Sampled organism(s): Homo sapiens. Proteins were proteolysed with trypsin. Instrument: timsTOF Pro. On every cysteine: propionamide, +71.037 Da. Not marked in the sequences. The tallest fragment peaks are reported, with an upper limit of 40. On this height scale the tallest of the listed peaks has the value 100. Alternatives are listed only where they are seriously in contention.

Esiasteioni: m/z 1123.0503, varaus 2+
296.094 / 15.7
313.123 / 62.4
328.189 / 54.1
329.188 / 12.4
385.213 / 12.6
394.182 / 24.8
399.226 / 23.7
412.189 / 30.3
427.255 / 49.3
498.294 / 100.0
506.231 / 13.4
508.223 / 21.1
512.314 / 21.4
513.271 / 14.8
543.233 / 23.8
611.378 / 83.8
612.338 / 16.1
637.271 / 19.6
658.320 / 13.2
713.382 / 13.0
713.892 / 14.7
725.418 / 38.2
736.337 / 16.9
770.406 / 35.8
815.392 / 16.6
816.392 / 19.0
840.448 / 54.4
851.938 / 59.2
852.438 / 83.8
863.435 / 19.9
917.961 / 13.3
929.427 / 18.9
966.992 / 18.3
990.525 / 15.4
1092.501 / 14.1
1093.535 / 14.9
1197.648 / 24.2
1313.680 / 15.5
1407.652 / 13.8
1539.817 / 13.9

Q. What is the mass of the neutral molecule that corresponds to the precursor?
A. Multiplying (m/z − 1.00728) by 2 gives a neutral mass of 2244.086 Da.

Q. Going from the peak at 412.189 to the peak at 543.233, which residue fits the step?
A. The gap is 131.044, which matches methionine (M), residue mass 131.040.

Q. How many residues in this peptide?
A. A total of 19 residues.

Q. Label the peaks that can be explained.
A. 313.123 = y_2 +YM | 412.189 = y_3 +V | 543.233 = y_4 +M | 328.189 = b_3 +VDI | 427.255 = b_4 +V | 498.294 = b_5 +A | 611.378 = b_6 +I | 725.418 = b_7 +N | 840.448 = b_8 +D | 1197.648 = b_11 +PFI | 1539.817 = b_14 +DLN | 394.182 = y_3-18 | 399.226 = internal-DIVA | 508.223 = internal-NYMV

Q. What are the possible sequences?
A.
1) VDIVAINDPFIDLNYMVYM, probability 99%

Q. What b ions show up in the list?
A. b3, b4, b5, b6, b7, b8, b11 and b14.